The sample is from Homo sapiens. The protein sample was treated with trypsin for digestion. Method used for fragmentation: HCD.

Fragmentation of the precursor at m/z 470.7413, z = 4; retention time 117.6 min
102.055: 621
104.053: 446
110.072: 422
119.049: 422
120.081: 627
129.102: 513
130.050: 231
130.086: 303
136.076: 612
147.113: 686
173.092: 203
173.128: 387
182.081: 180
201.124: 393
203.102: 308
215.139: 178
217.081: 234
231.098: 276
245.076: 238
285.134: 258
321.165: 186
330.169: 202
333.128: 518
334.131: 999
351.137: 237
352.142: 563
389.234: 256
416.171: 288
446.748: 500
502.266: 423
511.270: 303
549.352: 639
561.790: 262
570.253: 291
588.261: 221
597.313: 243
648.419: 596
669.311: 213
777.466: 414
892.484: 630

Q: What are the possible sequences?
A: MFHATVATEN[Deamidated]EVFRVK (99%)

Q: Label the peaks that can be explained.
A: {"102.055": "E immonium", "104.053": "M immonium", "110.072": "H immonium", "120.081": "F immonium", "129.102": "y1-H2O", "130.086": "y1-NH3", "147.113": "y1", "173.092": "int. AT", "173.128": "int. TV-CO", "201.124": "int. TV", "203.102": "int. TE-CO", "217.081": "int. EN[Deamidated]-CO", "231.098": "int. TE", "245.076": "int. EN[Deamidated]", "285.134": "int. FH", "389.234": "y6++", "416.171": "b3", "446.748": "y7++", "502.266": "y8-H2O++", "511.270": "y8++", "549.352": "y4", "561.790": "y9++", "570.253": "b5-H2O", "588.261": "b5", "597.313": "y10++", "648.419": "y5", "777.466": "y6", "892.484": "y7"}

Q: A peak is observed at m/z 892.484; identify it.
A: Identity of m/z 892.484: y7 - the last 7 residues (NEVFRVK), charge 1+.

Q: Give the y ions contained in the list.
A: y1, y4, y5, y6, y7, y8, y9 and y10.

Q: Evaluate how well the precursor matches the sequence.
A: The expected m/z is 470.7397, making the error +3.3 ppm.

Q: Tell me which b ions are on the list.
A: b3 and b5.